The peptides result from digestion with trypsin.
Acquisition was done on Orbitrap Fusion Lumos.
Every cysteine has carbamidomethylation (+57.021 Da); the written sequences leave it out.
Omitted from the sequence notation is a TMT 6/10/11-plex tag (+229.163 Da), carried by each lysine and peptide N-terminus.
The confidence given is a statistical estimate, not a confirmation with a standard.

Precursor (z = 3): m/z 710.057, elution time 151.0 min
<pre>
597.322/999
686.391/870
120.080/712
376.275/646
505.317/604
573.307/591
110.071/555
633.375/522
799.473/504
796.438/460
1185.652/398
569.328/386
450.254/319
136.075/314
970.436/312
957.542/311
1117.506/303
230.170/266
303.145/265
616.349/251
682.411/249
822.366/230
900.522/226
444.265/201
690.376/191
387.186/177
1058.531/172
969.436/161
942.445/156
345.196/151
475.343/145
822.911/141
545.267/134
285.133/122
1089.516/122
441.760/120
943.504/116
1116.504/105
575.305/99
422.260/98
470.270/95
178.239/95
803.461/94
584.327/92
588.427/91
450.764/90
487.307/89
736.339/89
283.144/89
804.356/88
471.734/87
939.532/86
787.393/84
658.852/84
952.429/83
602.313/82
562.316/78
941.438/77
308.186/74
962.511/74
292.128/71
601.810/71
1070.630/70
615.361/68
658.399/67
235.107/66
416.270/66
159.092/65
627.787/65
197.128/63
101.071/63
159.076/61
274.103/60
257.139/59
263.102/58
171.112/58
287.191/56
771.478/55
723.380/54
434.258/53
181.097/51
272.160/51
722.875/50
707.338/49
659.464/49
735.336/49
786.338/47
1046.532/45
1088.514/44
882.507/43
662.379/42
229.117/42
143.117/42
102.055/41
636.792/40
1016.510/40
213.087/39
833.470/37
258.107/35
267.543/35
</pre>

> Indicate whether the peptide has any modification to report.
None.

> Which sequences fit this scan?
DVELLTGLDFYQEK
Match probability: 99%

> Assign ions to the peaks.
imm. Q = 101.07, imm. E = 102.06, imm. F = 120.08, imm. Y = 136.08, int GL-CO = 143.12, int TG = 159.08, int GL = 171.11, int VE = 229.12, tag ion = 230.17, int DF-CO = 235.11, int QE = 258.11, int DF = 263.10, int LTG = 272.16, int YQ = 292.13, y3-H2O(2+) = 308.19, b1 = 345.20, y1 = 376.28, int TGLD = 387.19, a2 = 416.27, b2 = 444.27, y2-H2O = 487.31, y2 = 505.32, b3 = 573.31, y3-H2O = 615.36, y3-NH3 = 616.35, y3 = 633.38, a4 = 658.40, b4 = 686.39, a5 = 771.48, y4 = 796.44, b5 = 799.47, b6-H2O = 882.51, b6 = 900.52, b7-H2O = 939.53, y5 = 943.50, b7 = 957.54, y6 = 1058.53, b8 = 1070.63, b9 = 1185.65

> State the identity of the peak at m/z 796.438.
The peak at m/z 796.438 is assigned to y4, which represents the last 4 residues (YQEK), charge 1+.